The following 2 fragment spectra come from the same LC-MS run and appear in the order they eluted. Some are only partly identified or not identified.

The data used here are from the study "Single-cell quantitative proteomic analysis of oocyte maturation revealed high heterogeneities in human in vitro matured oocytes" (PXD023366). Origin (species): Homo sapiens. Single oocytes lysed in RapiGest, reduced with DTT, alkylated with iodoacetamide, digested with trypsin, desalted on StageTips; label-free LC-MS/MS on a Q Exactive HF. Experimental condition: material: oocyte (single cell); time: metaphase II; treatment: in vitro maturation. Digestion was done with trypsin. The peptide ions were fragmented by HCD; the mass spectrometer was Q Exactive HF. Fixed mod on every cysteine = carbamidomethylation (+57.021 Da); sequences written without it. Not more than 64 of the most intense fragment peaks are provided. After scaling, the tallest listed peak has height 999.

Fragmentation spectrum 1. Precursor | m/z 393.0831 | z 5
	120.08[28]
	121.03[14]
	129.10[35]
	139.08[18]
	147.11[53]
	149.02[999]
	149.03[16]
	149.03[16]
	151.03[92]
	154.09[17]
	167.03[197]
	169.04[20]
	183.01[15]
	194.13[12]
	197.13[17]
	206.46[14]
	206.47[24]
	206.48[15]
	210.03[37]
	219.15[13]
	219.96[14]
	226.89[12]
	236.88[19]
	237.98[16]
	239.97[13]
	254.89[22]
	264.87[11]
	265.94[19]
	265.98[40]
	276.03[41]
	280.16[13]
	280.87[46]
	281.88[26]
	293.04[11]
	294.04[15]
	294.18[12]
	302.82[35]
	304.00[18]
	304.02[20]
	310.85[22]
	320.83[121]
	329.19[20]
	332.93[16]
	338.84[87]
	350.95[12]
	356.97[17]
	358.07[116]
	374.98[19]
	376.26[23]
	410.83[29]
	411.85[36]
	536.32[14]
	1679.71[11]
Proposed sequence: none found

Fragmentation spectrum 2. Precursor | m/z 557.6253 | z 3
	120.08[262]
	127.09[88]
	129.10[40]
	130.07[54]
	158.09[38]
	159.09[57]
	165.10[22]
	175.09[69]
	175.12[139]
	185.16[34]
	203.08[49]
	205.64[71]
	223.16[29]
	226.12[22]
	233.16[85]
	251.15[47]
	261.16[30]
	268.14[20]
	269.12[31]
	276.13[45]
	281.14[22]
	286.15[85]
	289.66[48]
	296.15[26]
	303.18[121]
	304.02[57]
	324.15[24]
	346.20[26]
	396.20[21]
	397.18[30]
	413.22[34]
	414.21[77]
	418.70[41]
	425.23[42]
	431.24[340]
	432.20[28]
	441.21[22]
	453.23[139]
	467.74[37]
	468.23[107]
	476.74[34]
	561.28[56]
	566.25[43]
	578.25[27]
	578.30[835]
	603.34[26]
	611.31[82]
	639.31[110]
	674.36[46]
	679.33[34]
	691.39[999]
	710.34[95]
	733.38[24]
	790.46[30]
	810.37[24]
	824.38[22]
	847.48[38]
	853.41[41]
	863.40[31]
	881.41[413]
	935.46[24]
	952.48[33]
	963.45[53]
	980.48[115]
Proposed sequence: no reliable match